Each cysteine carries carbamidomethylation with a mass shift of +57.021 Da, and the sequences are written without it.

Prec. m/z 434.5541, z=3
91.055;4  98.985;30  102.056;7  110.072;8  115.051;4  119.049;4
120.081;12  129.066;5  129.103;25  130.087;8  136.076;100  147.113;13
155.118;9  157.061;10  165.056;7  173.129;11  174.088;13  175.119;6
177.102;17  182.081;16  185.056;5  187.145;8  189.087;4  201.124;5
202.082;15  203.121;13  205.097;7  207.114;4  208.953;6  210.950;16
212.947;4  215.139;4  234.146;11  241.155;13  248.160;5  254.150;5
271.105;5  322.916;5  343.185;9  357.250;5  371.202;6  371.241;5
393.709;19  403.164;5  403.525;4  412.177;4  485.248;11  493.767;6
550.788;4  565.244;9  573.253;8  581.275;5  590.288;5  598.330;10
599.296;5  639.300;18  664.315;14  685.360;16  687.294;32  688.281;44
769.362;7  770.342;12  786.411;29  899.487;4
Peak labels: [(147.113, "y1 +K"), (234.146, "y2 +S"), (371.202, "y3 +H"), (485.248, "y4 +N"), (598.330, "y5 +L"), (685.360, "y6 +S"), (343.185, "y6 2+"), (786.411, "y7 +T"), (393.709, "y7 2+"), (899.487, "y8 +I"), (493.767, "y9 2+ +S"), (550.788, "y10 2+ +N"), (202.082, "b2 +NS"), (129.103, "y1-H2O"), (130.087, "y1-NH3"), (177.102, "y3-H2O 2+"), (185.056, "b2-NH3"), (687.294, "b7-NH3"), (174.088, "a2"), (110.072, "imm(H)")]
Proposed peptide: NSNSITSLNHSK
How sure: 99%
Mods: none
Monoisotopic mass: 1300.6371 Da
Precursor mass error: +2.6 ppm
Explained intensity: 35%
Bond coverage: 10 of 11
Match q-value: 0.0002
Protein: NET1-associated nuclear protein 1 (NAN1, Q02931)
Position in protein: 410-421
Species: Saccharomyces cerevisiae
Measured neutral mass: 1300.640 Da
Stretches of unproven order: N1-S2

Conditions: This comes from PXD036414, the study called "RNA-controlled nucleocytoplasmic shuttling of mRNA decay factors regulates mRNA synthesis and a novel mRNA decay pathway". The material is from Saccharomyces cerevisiae. Experimental condition: treatment: anti-FLAG pull-down (bait Xrn1-FLAG); extract: SDS-PAGE in-gel tryptic digest. Proteins were subjected to digestion with trypsin. Instrument: Q Exactive, HCD.